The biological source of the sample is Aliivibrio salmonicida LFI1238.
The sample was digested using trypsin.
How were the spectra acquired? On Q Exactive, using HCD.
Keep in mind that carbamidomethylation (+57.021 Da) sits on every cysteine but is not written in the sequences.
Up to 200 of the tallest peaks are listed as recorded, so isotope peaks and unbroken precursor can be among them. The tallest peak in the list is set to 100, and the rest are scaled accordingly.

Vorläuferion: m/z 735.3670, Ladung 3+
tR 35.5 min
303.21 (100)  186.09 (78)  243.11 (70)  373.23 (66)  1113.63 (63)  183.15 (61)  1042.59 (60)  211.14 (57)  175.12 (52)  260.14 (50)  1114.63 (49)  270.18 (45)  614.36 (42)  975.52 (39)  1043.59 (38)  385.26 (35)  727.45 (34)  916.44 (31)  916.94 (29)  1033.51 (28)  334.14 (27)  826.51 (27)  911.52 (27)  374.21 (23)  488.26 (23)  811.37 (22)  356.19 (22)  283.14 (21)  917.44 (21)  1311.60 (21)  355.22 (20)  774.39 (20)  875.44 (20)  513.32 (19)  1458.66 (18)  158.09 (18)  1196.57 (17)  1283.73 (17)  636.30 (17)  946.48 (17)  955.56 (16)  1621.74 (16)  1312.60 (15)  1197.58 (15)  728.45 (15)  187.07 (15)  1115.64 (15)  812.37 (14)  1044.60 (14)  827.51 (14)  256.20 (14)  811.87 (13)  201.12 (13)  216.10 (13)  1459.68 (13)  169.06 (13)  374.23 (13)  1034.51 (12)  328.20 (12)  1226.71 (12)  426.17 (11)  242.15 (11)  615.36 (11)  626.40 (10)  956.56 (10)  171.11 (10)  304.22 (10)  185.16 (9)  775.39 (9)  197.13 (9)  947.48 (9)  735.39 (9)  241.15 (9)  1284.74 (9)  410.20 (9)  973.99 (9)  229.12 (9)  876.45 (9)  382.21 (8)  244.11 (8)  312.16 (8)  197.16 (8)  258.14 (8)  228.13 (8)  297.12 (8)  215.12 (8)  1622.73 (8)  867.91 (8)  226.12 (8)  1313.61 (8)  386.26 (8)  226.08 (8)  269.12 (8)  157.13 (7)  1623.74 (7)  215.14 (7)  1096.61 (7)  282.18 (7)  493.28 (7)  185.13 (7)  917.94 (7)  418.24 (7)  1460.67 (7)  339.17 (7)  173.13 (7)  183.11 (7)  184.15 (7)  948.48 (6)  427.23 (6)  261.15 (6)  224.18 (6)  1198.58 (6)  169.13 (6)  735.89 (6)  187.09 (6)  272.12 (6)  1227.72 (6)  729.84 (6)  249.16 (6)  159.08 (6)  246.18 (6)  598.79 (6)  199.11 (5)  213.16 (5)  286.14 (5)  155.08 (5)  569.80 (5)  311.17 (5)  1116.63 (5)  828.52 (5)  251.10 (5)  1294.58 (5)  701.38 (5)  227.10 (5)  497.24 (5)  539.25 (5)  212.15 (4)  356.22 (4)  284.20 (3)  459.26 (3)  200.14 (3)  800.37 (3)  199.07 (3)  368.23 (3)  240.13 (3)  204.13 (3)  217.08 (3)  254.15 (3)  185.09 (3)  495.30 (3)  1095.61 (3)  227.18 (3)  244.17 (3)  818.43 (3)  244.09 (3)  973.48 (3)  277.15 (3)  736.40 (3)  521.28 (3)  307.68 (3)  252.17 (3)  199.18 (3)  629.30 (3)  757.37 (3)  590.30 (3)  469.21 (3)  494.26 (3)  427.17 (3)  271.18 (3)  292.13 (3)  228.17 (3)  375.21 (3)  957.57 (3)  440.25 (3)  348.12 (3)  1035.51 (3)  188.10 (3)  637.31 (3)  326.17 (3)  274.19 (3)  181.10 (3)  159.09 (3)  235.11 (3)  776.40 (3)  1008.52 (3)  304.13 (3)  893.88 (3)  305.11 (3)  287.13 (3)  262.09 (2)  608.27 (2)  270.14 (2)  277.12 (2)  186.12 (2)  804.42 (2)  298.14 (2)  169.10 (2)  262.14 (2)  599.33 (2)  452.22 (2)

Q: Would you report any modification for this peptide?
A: No, nothing to report.

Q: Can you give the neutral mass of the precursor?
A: The neutral mass is 2203.079 Da, from (m/z − 1.00728) × 3.

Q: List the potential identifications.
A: MKLPIYFDYSATCPVDKR (prob. 0.99)

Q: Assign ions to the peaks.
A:
303.21  y2
373.23  b3
175.12  y1
260.14  b2
614.36  y5
916.44  y15++
916.94  y15++ M+1
1033.51  y9
374.21  internal PIY
811.37  y13++
917.44  y15++ M+2
1311.60  y11
355.22  b3-H2O
774.39  y6
875.44  y7
1458.66  y12
158.09  y1-NH3
1196.57  y10
636.30  internal PIYFD
946.48  y8
1621.74  y13
1312.60  y11 M+1
1197.58  y10 M+1
812.37  y13++ M+2
811.87  y13++ M+1
374.23  b3 M+1
1034.51  y9 M+1
426.17  internal YFD
615.36  y5 M+1
304.22  y2 M+1
775.39  y6 M+1
947.48  y8 M+1
876.45  y7 M+1
312.16  internal PVD
1622.73  y13 M+1
867.91  y14++
1313.61  y11 M+2
1623.74  y13 M+2
917.94  y15++ M+3
418.24  y3
948.48  y8 M+2
261.15  b2 M+1
1198.58  y10 M+2
729.84  y12++
598.79  y10++
1294.58  y11-NH3
539.25  internal IYFD
356.22  b3-H2O M+1
521.28  internal PIYF
307.68  y5++
757.37  y6-NH3
427.17  internal YFD M+1
375.21  internal PIY M+1
440.25  internal PVDK
1035.51  y9 M+2
637.31  internal PIYFD M+1
776.40  y6 M+2
1008.52  b8
Probable co-eluting peptide: NAGLASEVTLQPLR, charge 2, m/z 734.91; its peaks: b2 186.09, b3 243.11, b4 356.19, y3 385.26, b5 427.23, y4 513.32, y5 626.40, y6 727.45, y7 826.51, y8 955.56, y9 1042.59, y10 1113.63, y11 1226.71, y12 1283.73